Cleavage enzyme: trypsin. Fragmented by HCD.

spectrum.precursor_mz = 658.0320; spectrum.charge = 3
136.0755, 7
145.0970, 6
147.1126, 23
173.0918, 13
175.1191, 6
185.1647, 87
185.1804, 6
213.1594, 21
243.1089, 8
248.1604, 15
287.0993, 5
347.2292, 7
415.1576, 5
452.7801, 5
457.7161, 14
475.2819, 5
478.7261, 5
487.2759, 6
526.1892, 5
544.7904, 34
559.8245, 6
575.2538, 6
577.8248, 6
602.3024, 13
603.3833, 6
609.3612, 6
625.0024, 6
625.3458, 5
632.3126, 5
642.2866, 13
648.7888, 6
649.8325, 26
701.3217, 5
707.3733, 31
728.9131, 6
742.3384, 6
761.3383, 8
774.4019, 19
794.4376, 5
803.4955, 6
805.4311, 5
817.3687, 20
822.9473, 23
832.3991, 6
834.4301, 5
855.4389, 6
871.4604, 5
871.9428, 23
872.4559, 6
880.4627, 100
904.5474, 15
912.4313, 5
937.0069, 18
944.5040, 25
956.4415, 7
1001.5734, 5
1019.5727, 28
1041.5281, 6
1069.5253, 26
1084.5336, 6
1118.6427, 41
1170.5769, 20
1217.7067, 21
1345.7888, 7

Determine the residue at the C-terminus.
Lysine, K.

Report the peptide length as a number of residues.
18 residues long.

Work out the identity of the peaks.
y1 +K = 147.1126, y3 +TV = 347.2292, y4 +Q = 475.2819, y5 +K = 603.3833, y7 +SL = 803.4955, y8 +T = 904.5474, y8++ = 452.7801, y9 +D = 1019.5727, y10 +V = 1118.6427, y10++ = 559.8245, y11 +V = 1217.7067, y11++ = 609.3612, y14++ +NQQ = 794.4376, y15++ +G = 822.9473, y16++ +N[Deamidated] = 880.4627, y17++ +L = 937.0069, y17+++ = 625.0024, b2 +VL = 213.1594, y16-H2O++ = 871.4604, y16-NH3++ = 871.9428, b16-NH3++ = 855.4389, a2 = 185.1647, internal-NQ = 243.1089, internal-N[Deamidated]GN = 287.0993, internal-N[Deamidated]GNQ = 415.1576

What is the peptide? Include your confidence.
- VLN[Deamidated]GNQQVVDTSLKQTVK, 98%
Another precursor seems to contribute: TAGQKDSEPLGIEEAQIGK/3 at m/z 657.67, with b2 = 173.0918, y7 = 774.4019, b8 = 817.3687, y9 = 944.5040, b11 = 1084.5336